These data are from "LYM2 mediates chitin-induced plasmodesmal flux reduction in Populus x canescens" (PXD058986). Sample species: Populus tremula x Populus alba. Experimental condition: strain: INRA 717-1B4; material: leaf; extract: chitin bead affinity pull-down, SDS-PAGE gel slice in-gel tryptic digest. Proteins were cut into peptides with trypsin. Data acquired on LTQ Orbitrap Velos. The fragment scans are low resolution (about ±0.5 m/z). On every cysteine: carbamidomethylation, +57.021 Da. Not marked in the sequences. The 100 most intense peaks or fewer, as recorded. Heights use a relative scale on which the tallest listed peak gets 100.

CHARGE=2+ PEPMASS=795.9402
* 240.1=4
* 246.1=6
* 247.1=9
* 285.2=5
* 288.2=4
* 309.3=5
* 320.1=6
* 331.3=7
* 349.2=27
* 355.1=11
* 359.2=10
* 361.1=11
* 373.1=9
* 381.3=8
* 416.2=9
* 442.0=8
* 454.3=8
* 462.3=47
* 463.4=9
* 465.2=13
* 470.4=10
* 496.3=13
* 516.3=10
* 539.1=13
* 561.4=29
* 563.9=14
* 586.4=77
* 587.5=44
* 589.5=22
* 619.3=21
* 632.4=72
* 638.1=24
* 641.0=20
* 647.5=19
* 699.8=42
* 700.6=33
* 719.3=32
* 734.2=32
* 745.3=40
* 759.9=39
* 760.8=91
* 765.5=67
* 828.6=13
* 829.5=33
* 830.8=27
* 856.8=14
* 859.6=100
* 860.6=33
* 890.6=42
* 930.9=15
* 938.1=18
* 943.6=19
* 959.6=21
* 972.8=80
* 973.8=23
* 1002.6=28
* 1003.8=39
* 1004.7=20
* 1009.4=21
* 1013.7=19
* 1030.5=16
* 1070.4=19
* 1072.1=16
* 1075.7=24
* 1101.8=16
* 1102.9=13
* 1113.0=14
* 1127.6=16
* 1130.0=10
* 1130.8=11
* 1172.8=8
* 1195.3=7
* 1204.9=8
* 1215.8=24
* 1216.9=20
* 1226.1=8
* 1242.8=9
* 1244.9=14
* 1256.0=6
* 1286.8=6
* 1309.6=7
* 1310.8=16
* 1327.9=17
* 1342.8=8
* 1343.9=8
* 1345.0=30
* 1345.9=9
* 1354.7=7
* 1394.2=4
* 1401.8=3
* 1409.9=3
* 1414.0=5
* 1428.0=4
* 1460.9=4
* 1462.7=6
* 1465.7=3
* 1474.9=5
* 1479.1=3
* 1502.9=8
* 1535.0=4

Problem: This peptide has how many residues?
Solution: 14 residues in total.

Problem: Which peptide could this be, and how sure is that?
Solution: VFENEINIAVLTTK
P(correct): 0.99

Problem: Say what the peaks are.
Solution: 247.1 is b(2), 331.3 is y(3)-H2O, 349.2 is y(3), 462.3 is y(4), 463.4 is y(4) iso1, 561.4 is y(5), 619.3 is b(5), 632.4 is y(6), 859.6 is y(8), 860.6 is y(8) iso1, 959.6 is b(8), 972.8 is y(9), 973.8 is y(9) iso1, 1002.6 is a(9), 1030.5 is b(9), 1101.8 is y(10), 1102.9 is y(10) iso1, 1215.8 is y(11), 1216.9 is y(11) iso1, 1242.8 is b(11), 1474.9 is y(13)-NH3

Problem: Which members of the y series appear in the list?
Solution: y3, y4, y5, y6, y8, y9, y10 and y11.

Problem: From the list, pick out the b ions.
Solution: b2, b5, b8, b9 and b11.

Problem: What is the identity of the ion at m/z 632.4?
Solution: The peak at m/z 632.4 is y(6): the last 6 residues (AVLTTK), charge 1+.

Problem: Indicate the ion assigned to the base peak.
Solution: m/z 859.6 is assigned as y(8), that is, the last 8 residues (NIAVLTTK), charge 1+.